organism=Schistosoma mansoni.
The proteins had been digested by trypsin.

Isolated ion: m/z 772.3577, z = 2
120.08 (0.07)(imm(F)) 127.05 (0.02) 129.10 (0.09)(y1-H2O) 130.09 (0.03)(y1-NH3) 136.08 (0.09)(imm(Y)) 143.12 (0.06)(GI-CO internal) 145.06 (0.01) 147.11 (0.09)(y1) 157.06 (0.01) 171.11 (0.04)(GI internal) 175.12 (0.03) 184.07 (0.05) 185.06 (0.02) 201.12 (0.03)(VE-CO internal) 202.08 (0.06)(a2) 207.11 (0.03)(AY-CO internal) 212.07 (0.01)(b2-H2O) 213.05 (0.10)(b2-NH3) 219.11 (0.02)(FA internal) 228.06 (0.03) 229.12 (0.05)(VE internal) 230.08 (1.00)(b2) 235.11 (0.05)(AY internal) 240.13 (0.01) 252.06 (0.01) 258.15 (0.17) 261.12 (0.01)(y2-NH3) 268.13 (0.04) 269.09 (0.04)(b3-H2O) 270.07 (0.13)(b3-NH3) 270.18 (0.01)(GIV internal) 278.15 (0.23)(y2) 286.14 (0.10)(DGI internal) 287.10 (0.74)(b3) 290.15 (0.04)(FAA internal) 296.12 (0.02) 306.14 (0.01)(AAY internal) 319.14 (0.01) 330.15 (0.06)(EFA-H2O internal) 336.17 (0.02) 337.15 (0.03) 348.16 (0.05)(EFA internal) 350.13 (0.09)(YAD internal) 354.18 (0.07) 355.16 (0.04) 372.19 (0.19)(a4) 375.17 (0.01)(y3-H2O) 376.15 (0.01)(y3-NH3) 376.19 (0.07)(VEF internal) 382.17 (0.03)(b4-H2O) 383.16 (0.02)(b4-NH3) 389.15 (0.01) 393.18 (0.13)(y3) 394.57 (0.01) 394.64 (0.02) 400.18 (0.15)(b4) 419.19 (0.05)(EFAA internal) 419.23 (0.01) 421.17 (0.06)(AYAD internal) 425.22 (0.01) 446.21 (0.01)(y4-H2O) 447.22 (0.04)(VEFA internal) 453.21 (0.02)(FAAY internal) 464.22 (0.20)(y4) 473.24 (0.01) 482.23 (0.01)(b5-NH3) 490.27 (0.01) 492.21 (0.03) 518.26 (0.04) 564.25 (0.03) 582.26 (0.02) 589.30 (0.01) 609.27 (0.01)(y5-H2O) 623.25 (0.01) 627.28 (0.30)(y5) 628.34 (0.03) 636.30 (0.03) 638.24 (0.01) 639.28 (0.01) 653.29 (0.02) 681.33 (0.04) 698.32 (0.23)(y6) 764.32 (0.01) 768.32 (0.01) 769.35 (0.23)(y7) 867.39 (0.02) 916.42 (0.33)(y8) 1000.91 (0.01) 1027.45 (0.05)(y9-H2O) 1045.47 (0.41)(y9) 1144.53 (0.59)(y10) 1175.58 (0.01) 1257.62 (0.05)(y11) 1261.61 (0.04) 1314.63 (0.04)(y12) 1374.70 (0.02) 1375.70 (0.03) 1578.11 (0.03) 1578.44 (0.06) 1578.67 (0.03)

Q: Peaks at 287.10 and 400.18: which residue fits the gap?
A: It works out to 113.08, which fits leucine or isoleucine (L/I) (residue mass 113.08).

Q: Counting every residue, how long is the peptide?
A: Residue count: 14.

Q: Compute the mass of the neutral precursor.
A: 1542.701 Da, obtained as 2 × (m/z − 1.00728).

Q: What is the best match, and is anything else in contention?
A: NDGIVEFAAYADMK - 0.99

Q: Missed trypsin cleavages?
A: Missed sites: 0.

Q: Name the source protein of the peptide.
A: Putative arginine/serine-rich splicing factor (A0A3Q0KEI3), residues 145 to 158; number of other genes with the same peptide: 1.

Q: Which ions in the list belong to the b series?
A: b2, b3 and b4.

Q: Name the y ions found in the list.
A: y1, y2, y3, y4, y5, y6, y7, y8, y9, y10, y11 and y12.